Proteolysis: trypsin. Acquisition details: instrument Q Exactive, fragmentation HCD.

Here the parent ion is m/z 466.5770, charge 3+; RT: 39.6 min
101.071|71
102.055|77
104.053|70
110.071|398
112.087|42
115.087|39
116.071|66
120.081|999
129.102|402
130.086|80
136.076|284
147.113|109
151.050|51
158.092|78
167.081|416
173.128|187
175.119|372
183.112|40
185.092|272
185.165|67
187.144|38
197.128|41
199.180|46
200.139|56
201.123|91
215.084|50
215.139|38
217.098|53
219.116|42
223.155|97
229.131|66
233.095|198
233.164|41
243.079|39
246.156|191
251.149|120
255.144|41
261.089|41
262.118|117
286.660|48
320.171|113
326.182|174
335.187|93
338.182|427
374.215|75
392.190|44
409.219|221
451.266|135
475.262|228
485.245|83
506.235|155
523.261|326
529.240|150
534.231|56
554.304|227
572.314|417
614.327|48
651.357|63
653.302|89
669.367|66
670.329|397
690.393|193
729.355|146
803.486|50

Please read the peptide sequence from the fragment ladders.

Precursor m/z 466.5770 at 3+ works out to 1396.709 Da neutral mass.

y ladder (C-terminus first), start = water + proton (19.018):
y1 175.119: +156.101 = R
y2 246.156: +71.037 = A
y3 374.215: +128.059 = Q
y4 475.262: +101.047 = T
y5 572.314: +97.052 = P
y6 669.367: +97.053 = P
Mass difference, last y ion to MH+: 728.35 = a gap of unknown composition

The b-ion series, read from the N-terminus, with a start of 1.007 (one proton):
b2 201.123: +200.116 = a gap consistent with L/I + S, or T + V
b3 338.182: +137.059 = H
b4 451.266: +113.084 = L/I
b5 614.327: +163.061 = Y
b6 729.355: +115.028 = D

So far the sequence reads [200.116]HLYDPPTQAR, with masses in place of the unread parts. L = Leu or Ile.

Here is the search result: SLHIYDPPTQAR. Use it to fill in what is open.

200.116 = SL (calculated 200.116)
The whole peptide comes to 1396.710 Da, against 1396.709 measured.

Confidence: 99%
Fragment assignments: 101.071 [imm(Q)], 110.071 [imm(H)], 112.087 [imm(R-NH3)], 136.076 [imm(Y)], 158.092 [y1-NH3], 173.128 [a2], 175.119 [y1], 183.112 [b2-H2O], 201.123 [b2], 223.155 [LH-CO internal], 229.131 [y2-NH3], 246.156 [y2], 251.149 [LH internal], 286.660 [y5++], 320.171 [b3-H2O], 326.182 [y6-H2O++], 335.187 [y6++], 338.182 [b3], 374.215 [y3], 451.266 [b4], 475.262 [y4], 529.240 [HIYD internal], 554.304 [y5-H2O], 572.314 [y5], 614.327 [b5], 651.357 [y6-H2O], 669.367 [y6], 729.355 [b6]